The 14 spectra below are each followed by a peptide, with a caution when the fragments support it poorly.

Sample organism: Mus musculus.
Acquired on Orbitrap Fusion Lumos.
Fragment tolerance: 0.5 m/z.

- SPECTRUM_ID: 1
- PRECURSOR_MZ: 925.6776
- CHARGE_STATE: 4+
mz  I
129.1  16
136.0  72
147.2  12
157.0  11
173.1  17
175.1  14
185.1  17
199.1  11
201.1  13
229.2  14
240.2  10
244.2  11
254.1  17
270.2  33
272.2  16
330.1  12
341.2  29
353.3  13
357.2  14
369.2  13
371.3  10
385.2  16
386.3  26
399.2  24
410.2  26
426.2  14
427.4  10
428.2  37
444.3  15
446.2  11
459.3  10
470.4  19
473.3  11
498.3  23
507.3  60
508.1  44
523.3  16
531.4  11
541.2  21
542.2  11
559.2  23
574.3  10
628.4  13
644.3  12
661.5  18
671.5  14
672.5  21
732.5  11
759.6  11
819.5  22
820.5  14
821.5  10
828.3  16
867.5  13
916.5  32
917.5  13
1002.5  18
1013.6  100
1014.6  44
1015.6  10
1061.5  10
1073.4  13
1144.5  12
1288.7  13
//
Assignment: no confident match

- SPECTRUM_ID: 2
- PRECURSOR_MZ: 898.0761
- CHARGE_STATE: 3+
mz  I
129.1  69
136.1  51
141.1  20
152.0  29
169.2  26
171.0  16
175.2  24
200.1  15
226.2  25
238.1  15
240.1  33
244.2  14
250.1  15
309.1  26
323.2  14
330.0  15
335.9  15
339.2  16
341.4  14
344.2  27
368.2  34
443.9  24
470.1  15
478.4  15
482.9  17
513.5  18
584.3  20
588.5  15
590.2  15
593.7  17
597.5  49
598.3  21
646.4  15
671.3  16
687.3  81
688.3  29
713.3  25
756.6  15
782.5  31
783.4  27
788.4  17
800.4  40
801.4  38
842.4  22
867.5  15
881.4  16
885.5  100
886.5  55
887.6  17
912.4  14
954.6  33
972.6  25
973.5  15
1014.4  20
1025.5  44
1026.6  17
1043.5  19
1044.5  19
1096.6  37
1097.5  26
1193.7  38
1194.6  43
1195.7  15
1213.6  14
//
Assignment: AKPAAQSEEETATSPAAS[+79.9663]PTPQSAER [probable, 90%]; or AKPAAQSEEETATS[+79.9663]PAASPTPQSAER [unlikely, 5%]
The fragments leave the site open.
Molecular formula: C107H175N32O47P
What each peak is under the best match: 885.5 (y8) | 687.3 (y6) | 886.5 (y8 isotope) | 1025.5 (y10-H3PO4) | 1194.6 (y11) | 1193.7 (y12-H3PO4) | 1096.6 (y11-H3PO4) | 368.2 (b4) | 954.6 (b20-H3PO4 2+) | 688.3 (y6 isotope) | 344.2 (y6 2+) | 1097.5 (y11-H3PO4 isotope) | 175.2 (y1) | 513.5 (y10-H3PO4 2+) | 1026.6 (y10-H3PO4 isotope) | 788.4 (y7) | 200.1 (b2) | 646.4 (y12 2+) | 590.2 (y5) | 1195.7 (y11 isotope) | 1213.6 (b12) | 912.4 (b9)

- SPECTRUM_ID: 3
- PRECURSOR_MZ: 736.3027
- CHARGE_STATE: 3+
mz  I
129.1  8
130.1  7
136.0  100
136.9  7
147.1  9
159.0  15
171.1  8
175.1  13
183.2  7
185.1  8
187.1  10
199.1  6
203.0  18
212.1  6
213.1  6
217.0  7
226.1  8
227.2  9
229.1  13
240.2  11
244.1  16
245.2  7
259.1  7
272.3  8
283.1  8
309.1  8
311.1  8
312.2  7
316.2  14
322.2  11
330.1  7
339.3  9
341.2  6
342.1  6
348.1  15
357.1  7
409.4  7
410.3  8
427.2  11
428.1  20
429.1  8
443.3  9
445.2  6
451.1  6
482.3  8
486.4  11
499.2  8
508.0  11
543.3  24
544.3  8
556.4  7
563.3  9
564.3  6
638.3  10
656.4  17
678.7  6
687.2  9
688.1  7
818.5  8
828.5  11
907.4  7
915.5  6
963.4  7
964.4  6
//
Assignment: unidentified

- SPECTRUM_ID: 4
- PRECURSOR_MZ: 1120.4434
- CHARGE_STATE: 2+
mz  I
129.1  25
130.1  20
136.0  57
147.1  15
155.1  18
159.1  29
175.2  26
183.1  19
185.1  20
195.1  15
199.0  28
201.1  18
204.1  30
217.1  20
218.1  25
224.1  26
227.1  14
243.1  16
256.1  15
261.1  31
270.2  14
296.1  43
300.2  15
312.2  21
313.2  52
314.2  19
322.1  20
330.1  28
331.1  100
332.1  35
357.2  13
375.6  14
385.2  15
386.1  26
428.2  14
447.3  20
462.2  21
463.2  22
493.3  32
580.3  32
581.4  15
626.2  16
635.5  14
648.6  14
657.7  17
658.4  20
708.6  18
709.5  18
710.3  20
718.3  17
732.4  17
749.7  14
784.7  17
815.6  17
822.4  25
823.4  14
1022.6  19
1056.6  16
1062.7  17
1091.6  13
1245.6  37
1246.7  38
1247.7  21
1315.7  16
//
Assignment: unassigned

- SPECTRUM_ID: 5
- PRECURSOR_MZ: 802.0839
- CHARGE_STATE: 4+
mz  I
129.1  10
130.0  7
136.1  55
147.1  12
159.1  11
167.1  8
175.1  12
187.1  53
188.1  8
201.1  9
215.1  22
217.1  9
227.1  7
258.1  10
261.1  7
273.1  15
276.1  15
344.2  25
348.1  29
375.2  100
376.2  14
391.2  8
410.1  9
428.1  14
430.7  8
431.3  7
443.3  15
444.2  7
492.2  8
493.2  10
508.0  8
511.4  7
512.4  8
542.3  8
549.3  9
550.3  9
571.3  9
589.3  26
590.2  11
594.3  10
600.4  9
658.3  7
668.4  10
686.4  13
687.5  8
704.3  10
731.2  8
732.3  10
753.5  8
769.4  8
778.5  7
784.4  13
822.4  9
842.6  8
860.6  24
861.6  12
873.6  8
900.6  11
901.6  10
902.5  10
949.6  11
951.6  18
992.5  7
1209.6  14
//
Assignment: no peptide assigned

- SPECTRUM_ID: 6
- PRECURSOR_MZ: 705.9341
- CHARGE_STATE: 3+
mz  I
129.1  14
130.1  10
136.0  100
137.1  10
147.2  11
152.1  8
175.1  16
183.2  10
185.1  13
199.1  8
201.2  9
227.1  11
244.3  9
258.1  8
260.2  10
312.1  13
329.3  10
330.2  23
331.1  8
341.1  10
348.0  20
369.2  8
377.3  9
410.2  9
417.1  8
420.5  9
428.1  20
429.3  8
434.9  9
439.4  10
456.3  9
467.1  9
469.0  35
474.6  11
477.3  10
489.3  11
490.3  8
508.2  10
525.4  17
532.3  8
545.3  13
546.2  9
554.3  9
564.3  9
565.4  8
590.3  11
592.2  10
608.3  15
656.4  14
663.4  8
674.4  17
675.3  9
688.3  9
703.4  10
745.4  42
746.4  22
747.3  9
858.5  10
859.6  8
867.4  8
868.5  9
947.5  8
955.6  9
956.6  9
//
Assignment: SPS[+79.9663]DSS[+79.9663]TAST[+79.9663]PIAEQIER [unlikely, 15%]; or SPS[+79.9663]DSSTAS[+79.9663]T[+79.9663]PIAEQIER [unlikely, 10%]; or S[+79.9663]PSDSS[+79.9663]TAST[+79.9663]PIAEQIER [unlikely, 10%]; or S[+79.9663]PSDSSTAS[+79.9663]T[+79.9663]PIAEQIER [unlikely, 10%]
The fragments leave the site open.
What each peak is under the best match: 745.4 (y6) | 746.4 (y6 isotope) | 674.4 (y5) | 175.1 (y1) | 185.1 (b2) | 545.3 (y4) | 858.5 (y7) | 955.6 (y8) | 675.3 (y5 isotope) | 467.1 (b4) | 417.1 (y3) | 532.3 (b10-H3PO4 2+) | 369.2 (b4-H3PO4)

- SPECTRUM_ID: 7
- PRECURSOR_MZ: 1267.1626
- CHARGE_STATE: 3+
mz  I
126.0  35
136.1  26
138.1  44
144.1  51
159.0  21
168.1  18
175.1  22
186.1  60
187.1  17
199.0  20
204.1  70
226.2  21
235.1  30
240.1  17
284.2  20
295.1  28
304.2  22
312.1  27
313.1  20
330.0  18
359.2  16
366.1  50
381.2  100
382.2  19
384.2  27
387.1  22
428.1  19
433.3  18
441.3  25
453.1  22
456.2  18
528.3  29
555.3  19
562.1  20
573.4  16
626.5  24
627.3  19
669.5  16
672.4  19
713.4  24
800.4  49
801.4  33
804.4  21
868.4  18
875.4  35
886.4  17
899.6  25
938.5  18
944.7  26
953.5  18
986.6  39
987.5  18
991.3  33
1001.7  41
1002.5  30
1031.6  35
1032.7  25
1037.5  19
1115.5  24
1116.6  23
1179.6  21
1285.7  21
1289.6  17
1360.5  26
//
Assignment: not identified

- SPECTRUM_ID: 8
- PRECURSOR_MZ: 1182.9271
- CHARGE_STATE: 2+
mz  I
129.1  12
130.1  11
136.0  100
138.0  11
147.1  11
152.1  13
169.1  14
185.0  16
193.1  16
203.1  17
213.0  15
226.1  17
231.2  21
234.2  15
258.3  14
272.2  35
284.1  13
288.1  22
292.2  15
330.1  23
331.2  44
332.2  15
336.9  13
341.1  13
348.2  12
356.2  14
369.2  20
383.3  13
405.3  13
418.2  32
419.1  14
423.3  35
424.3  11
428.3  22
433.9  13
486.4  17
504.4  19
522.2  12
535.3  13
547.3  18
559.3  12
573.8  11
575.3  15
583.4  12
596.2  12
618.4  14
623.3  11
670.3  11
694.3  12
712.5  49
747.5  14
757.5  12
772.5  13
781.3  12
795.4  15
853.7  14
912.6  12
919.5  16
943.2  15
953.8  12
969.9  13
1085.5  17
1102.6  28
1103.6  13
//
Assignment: TEGYAAFQEDS[+79.9663]S[+79.9663]GDEAESPSK [probable, 95%]
Molecular formula: C91H135N23O47P2
What each peak is: 136.0 (Y immonium) | 331.2 (y3) | 418.2 (y4) | 288.1 (b3) | 231.2 (b2) | 547.3 (y5) | 203.1 (a2) | 919.5 (y9) | 234.2 (y2) | 575.3 (b6-H2O) | 213.0 (b2-H2O) | 747.5 (y7) | 618.4 (y6) | 129.1 (y1-H2O) | 522.2 (b5) | 147.1 (y1)

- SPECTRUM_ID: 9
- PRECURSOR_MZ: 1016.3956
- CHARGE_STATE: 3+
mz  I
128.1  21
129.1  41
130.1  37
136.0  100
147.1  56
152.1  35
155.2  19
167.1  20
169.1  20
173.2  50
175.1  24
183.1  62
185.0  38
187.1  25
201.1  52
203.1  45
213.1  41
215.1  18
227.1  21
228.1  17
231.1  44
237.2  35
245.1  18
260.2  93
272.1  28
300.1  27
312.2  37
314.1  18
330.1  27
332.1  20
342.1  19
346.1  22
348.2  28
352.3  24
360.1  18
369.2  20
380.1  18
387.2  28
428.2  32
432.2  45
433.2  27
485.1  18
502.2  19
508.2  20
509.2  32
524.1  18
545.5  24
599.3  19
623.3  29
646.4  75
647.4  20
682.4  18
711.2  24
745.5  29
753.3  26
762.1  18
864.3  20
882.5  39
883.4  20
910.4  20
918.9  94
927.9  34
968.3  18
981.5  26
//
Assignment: no reliable match

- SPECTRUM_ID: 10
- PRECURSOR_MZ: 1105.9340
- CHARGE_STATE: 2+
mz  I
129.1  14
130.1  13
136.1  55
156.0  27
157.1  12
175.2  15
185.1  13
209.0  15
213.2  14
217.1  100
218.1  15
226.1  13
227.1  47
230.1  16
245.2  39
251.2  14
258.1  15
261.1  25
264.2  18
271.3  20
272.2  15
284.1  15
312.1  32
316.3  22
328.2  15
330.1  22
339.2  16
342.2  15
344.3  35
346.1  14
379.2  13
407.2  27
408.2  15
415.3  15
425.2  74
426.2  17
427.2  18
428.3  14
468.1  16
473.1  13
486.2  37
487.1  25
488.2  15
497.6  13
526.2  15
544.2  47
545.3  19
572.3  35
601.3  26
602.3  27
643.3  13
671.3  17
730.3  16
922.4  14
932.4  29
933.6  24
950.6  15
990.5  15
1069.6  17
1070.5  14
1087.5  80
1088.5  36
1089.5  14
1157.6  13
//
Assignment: [-17.0265]-QSEPFVASQS[+79.9663]PPYEDGSADH [likely, 80%]; or [-17.0265]-QSEPFVAS[+79.9663]QSPPYEDGSADH [unlikely, 20%]
The fragments leave the site open.
What each peak is under the best match: 1087.5 (y10) | 425.2 (b4) | 136.1 (Y immonium) | 544.2 (y10 2+ or a5) | 486.2 (y5) | 1088.5 (y10 isotope) | 572.3 (b5) | 407.2 (b4-H2O) | 156.0 (y1) | 601.3 (y6) | 271.3 (y2) | 426.2 (b4 isotope) | 671.3 (b6) | 730.3 (y7) | 990.5 (y9) | 328.2 (b3) | 342.2 (y3) | 643.3 (a6)

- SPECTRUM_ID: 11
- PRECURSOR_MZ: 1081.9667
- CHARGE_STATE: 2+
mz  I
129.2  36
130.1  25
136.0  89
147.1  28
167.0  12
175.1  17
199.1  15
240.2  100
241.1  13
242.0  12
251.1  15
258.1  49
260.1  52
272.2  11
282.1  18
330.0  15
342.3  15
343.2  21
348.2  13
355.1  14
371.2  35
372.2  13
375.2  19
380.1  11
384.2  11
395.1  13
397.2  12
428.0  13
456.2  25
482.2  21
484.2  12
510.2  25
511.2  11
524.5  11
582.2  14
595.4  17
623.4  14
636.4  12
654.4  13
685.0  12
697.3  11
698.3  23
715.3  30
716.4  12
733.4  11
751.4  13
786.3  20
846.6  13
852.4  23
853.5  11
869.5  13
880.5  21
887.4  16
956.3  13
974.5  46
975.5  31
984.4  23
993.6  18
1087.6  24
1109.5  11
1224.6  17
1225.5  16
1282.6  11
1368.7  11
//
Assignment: GSIILDSGHLS[+79.9663]T[+79.9663]ASSSDDLK [unlikely, 30%]; or GSIILDSGHLST[+79.9663]ASSS[+79.9663]DDLK [unlikely, 10%]; or GSIILDSGHLS[+79.9663]TASSS[+79.9663]DDLK [unlikely, 10%]; or GSIILDSGHLS[+79.9663]TASS[+79.9663]SDDLK [unlikely, 10%]
The fragments leave the site open.
What each peak is under the best match: 240.2 (b3-H2O) | 260.1 (y2) | 258.1 (b3) | 129.2 (y1-H2O) | 371.2 (b4) | 715.3 (a8) | 147.1 (y1) | 456.2 (a5) | 852.4 (a9) | 880.5 (b9) | 343.2 (a4) | 375.2 (y3) | 993.6 (b10) | 372.2 (b4 isotope) | 751.4 (y7) | 484.2 (b5)

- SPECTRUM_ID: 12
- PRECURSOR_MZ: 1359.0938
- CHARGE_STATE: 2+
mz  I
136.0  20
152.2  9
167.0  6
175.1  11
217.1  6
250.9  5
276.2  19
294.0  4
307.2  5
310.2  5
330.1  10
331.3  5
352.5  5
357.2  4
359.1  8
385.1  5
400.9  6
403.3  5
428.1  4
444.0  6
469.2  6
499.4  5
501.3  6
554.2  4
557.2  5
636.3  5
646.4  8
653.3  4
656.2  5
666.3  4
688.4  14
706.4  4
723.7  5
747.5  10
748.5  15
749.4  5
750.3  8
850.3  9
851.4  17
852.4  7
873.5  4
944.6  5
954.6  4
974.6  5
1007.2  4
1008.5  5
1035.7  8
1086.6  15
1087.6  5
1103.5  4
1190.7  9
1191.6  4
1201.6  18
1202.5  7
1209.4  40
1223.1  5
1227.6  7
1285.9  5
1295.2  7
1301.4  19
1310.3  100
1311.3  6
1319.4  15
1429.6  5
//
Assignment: no confident match

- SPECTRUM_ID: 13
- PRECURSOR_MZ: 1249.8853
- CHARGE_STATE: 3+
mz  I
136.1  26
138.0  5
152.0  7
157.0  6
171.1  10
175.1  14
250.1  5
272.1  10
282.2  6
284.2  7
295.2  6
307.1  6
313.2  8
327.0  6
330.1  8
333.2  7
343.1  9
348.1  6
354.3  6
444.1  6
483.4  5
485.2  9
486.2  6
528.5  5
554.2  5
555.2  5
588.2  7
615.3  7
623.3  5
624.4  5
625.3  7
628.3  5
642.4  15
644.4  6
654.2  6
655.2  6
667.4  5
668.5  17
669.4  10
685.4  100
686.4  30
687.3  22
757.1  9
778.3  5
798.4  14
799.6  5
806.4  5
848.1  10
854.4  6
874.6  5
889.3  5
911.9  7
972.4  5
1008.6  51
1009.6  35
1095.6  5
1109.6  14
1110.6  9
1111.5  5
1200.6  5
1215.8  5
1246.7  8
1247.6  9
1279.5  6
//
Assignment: no confident match

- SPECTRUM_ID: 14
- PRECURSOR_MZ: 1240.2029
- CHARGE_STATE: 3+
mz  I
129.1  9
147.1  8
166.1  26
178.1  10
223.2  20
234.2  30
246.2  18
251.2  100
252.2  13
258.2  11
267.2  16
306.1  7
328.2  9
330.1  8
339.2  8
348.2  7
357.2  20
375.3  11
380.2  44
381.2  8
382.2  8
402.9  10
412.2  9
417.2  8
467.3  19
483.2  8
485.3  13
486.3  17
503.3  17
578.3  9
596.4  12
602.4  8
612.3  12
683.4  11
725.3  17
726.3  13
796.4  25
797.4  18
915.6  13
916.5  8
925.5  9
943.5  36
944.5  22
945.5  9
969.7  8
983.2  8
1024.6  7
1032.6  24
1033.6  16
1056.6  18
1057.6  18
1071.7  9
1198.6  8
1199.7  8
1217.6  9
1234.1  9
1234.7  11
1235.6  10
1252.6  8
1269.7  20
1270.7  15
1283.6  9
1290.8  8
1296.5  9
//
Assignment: no reliable match